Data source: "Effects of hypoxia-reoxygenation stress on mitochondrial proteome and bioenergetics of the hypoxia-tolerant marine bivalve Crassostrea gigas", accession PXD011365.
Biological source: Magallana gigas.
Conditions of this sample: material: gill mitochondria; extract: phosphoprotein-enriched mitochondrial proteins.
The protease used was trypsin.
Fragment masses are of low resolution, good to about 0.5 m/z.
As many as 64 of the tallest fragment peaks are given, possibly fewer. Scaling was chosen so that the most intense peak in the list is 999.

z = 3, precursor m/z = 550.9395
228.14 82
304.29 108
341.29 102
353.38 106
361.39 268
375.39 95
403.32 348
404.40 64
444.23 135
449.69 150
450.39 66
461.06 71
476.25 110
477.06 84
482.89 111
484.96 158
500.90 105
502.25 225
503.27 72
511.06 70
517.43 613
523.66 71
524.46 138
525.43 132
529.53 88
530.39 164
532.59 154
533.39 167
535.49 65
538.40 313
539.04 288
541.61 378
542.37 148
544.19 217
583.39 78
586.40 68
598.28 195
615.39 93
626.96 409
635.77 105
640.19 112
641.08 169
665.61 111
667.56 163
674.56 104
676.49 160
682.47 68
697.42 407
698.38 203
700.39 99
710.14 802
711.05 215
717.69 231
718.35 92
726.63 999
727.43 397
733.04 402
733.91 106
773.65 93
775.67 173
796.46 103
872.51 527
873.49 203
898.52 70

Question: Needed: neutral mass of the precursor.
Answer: 1649.797 Da [(m/z − 1.00728) × 3].

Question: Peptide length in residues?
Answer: Peptide length = 14 residues.

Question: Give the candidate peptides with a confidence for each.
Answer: TPTVWDMDSETIKK
Probability: 0.99

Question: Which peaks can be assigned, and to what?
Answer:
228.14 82 ?
304.29 108 ?
341.29 102 ?
353.38 106 y6++
361.39 268 ?
375.39 95 ?
403.32 348 ?
404.40 64 ?
444.23 135 ?
449.69 150 ?
450.39 66 ?
461.06 71 ?
476.25 110 y8++
477.06 84 ?
482.89 111 ?
484.96 158 ?
500.90 105 ?
502.25 225 ?
503.27 72 ?
511.06 70 ?
517.43 613 b9++ or y13+++
523.66 71 ?
524.46 138 ?
525.43 132 ?
529.53 88 ?
530.39 164 ?
532.59 154 ?
533.39 167 ?
535.49 65 ?
538.40 313 ?
539.04 288 ?
541.61 378 ?
542.37 148 ?
544.19 217 ?
583.39 78 ?
586.40 68 ?
598.28 195 ?
615.39 93 ?
626.96 409 y10++
635.77 105 ?
640.19 112 ?
641.08 169 ?
665.61 111 ?
667.56 163 ?
674.56 104 ?
676.49 160 y11++
682.47 68 b6-H2O
697.42 407 ?
698.38 203 ?
700.39 99 b6
710.14 802 ?
711.05 215 ?
717.69 231 ?
718.35 92 ?
726.63 999 y12++
727.43 397 ?
733.04 402 ?
733.91 106 ?
773.65 93 ?
775.67 173 y13++
796.46 103 ?
872.51 527 ?
873.49 203 ?
898.52 70 ?

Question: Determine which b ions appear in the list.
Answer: b6.

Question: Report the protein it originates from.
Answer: Large ribosomal subunit protein uL30m (A0A8W8LCD5), residues 174 to 187; number of other genes with the same peptide: 2.

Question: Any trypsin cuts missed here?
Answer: 1, located after K13.